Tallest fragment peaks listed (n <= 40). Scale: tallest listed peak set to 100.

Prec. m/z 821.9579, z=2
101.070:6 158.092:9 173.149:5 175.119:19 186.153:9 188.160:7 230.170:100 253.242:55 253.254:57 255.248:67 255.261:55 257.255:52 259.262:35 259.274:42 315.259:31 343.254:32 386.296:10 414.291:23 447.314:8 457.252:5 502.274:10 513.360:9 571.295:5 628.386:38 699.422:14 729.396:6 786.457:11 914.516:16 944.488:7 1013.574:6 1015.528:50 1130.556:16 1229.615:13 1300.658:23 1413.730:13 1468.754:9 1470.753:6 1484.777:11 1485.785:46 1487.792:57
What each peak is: y1 +R 175.119 | y6 502.274 | y8 +VQ 729.396 | y10 +SQ 944.488 | y11 +A 1015.528 | y12 +D 1130.556 | y13 +V 1229.615 | y14 +A 1300.658 | b1 +[TMT6plex]-L 343.254 | b2 +A 414.291 | b3 +V 513.360 | b4 +D 628.386 | b5 +A 699.422 | b6 +S 786.457 | b7 +Q 914.516 | b8 +V 1013.574 | y1-NH3 158.092 | a1 315.259 | a2 386.296 | Q immonium 101.070 | tag ion 230.170
Leading candidate: [TMT6plex]-LAVDASQVQGAAGAR
Match confidence: 0.99
Mods: a TMT 6/10/11-plex tag on the N-terminus; Formula: C66[13C]4H120N21[15N]O23; Calculated monoisotopic mass: 1641.9001 Da; Error: +0.7 ppm; Share of listed intensity explained: 45%; Backbone bonds with an ion: 10 of 14; Observed mass: 1641.901 Da; Order not fixed by the main ion series: G10-A14

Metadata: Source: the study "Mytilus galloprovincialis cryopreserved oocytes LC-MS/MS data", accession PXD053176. Sample organism: Mytilus galloprovincialis. Recorded for this sample: material: oocytes; multiplexed conditions: seawater control, DMSO 1.5 M, ethylene glycol 1.5 M, each cryoprotectant with flash freezing or monitored slow freezing; fraction: 4. Digested with trypsin. Data were collected on LTQ Orbitrap Elite.